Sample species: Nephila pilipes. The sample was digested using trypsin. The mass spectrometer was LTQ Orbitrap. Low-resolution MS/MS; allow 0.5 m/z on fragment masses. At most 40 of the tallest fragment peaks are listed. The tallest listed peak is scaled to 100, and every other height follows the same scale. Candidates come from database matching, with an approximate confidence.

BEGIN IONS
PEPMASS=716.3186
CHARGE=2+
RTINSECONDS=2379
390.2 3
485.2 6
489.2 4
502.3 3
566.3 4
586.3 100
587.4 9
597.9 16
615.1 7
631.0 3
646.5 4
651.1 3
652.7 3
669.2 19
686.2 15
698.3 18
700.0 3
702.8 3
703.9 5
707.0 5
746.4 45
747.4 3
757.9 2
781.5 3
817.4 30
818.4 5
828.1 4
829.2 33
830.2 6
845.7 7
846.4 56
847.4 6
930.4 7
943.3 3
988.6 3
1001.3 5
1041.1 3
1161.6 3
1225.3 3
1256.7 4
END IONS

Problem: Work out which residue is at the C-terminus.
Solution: Arginine (R)

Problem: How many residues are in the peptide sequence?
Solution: Residues: 13.

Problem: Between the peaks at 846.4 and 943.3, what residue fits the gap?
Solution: The gap is 96.9, which matches proline (P), residue mass 97.1.

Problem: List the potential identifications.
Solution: GNVC(cam)AIAC(cam)PPGC(cam)R (confident, 99%)

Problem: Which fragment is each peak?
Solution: 485.2 b5-NH3, 489.2 y4, 502.3 b5, 586.3 y5, 587.4 y5 isotope, 615.1 b6, 631.0 y11++, 669.2 b7-NH3, 686.2 b7, 746.4 y6, 747.4 y6 isotope, 817.4 y7, 846.4 b8, 847.4 b8 isotope, 930.4 y8, 943.3 b9, 1161.6 y10